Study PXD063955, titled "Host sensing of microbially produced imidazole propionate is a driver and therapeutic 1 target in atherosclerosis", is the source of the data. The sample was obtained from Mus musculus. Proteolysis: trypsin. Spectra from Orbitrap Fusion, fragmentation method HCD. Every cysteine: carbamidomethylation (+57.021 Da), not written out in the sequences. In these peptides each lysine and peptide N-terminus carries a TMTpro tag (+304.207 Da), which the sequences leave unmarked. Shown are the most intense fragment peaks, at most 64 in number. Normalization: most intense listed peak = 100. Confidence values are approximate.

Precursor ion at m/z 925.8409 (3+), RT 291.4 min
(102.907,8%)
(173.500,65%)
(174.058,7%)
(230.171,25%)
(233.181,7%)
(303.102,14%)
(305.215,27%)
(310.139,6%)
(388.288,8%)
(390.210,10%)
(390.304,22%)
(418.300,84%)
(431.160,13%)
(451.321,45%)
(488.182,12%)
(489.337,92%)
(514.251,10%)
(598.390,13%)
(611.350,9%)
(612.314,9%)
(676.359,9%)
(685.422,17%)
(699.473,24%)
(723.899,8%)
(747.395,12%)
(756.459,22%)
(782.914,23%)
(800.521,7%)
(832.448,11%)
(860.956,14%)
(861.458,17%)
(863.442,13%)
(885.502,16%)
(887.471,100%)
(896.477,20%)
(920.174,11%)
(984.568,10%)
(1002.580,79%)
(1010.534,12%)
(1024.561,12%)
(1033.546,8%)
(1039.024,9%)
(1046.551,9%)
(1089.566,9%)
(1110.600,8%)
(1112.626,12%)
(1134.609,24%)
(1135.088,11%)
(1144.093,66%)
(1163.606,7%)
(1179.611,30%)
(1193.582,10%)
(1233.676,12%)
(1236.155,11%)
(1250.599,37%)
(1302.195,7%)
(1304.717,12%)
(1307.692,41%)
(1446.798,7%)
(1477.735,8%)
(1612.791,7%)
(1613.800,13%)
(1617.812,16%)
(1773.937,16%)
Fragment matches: none made
Top candidate: not identified
Precursor neutral mass: 2774.501 Da